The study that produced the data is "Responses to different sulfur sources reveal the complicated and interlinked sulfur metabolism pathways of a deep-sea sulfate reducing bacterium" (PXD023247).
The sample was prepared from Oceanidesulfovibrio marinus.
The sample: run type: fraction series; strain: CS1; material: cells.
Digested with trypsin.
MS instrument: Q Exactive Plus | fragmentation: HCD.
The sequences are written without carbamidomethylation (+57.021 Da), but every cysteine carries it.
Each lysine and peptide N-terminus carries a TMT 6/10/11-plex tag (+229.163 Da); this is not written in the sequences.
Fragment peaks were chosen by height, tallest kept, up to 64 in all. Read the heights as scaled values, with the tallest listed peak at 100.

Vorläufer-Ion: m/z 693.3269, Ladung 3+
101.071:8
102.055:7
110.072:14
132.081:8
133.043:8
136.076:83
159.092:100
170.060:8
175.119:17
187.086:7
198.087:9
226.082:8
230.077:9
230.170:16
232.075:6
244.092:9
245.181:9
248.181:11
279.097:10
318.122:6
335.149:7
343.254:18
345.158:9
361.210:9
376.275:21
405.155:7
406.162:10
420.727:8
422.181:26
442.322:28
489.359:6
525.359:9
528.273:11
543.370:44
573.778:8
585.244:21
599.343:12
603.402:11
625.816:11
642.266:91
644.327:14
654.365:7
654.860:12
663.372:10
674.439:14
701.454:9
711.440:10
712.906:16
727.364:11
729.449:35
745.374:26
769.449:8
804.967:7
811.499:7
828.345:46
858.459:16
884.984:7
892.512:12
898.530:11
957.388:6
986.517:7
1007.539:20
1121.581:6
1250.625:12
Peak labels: 175.119 -> y1+ | 335.149 -> y2+ | 422.181 -> y3+ | 585.244 -> y4+ | 642.266 -> y5+ | 828.345 -> y6+ | 957.388 -> y7+ | 343.254 -> b1+ | 442.322 -> b2+ | 543.370 -> b3+ | 729.449 -> b4+ | 892.512 -> b5+ | 1007.539 -> b6+ | 1121.581 -> b7+ | 1250.625 -> b8+ | 318.122 -> y2-NH3+ | 405.155 -> y3-NH3+ | 406.162 -> y6-NH3++ | 525.359 -> b3-H2O+ | 711.440 -> b4-H2O+ | 701.454 -> a4+ | 226.082 -> int. NE-H2O | 230.077 -> int. DN | 244.092 -> int. NE | 279.097 -> int. YD | 102.055 -> Imm-E | 133.043 -> Imm-C(cam) | 136.076 -> Imm-Y | 159.092 -> Imm-W | 230.170 -> intact tag
Interpretation: LVTWYDNEWGYSCR
Chance of being right: 99%
Modifications: only the fixed ones | Chemical formula: C92[13C]4H133N22[15N]O27S | Calculated monoisotopic mass: 2076.9567 Da | Mass error: +1.1 ppm | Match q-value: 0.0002 | Protein's organism: Oceanidesulfovibrio marinus | Neutral mass: 2076.959 Da | Order not fixed by the main ion series: none
Further peaks fit a co-eluting peptide: M(ox)PADTLQCALVQAEVSHANIK (4+, m/z 693.37): 376.275 -> y1+ | 489.359 -> y2+ | 603.402 -> y3+ | 674.439 -> y4+ | 811.499 -> y5+ | 898.530 -> y6+